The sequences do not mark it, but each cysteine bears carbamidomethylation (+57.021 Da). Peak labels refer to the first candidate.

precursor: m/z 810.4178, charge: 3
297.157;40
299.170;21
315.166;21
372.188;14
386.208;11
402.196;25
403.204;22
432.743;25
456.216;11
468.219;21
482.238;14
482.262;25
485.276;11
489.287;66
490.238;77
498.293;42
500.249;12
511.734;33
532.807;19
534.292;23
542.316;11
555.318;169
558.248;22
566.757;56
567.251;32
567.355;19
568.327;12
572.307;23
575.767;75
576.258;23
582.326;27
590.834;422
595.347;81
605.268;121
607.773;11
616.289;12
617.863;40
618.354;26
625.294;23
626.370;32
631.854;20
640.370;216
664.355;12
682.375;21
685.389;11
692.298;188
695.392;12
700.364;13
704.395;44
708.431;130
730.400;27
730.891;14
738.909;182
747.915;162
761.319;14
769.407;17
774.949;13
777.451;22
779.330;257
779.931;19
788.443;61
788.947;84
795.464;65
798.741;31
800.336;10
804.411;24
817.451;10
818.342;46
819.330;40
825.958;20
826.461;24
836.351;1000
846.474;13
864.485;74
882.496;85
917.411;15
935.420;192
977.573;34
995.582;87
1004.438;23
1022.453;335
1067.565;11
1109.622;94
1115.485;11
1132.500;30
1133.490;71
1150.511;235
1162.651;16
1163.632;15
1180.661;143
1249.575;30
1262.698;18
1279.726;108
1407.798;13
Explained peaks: y3 +NNR = 403.204, y4 +S = 490.238, y5 +D = 605.268, y6 +S = 692.298, y7 +S = 779.330, y8 +G = 836.351, y9 +V = 935.420, y10 +S = 1022.453, y10^2 = 511.734, y11 +Q = 1150.511, y12 +V = 1249.575, y12^2 = 625.294, b5 = 482.262, b6 +L = 595.347, b7 +L = 708.431, b8 +S = 795.464, b9 +S = 882.496, b10 +L = 995.582, b11 +N = 1109.622, b12 +A = 1180.661, b13 +V = 1279.726, b14 +Q = 1407.798, y7-18 = 761.319, y8-18 = 818.342, y8-17 = 819.330, y9-18 = 917.411, y10-18 = 1004.438, y11-18 = 1132.500, y11-17 = 1133.490, y11-18^2 = 566.757, y11-17^2 = 567.251, y12-18^2 = 616.289, b8-18 = 777.451, b9-18 = 864.485, b10-18 = 977.573, b12-18 = 1162.651, b12-17 = 1163.632, b13-17 = 1262.698, a6 = 567.355, prec-18^3 = 804.411, int. SLN-18 = 297.157, int. LNA = 299.170, int. SLN = 315.166, int. QSVG = 372.188
Suggested sequence: IPVDGLLSSLNAVQSVGSSDSNNR
Est. probability: 98%
Runners-up: none
Monoisotopic mass: 2428.2194 Da
Bond coverage: 17 of 23
Residues whose order the peaks leave open: I1-G5, N22-R24

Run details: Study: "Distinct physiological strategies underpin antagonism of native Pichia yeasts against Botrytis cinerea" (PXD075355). The study covers Pichia kudriavzevii and Pichia kluyveri. The study examines the physiological strategies by which native Pichia yeasts antagonise the grey mould fungus Botrytis cinerea. Proteomes of Pichia kluyveri and Pichia kudriavzevii grown in mono-culture were profiled by label-free proteomics; only one run per species is deposited here. Cleaved with trypsin. Instrument: timsTOF Pro.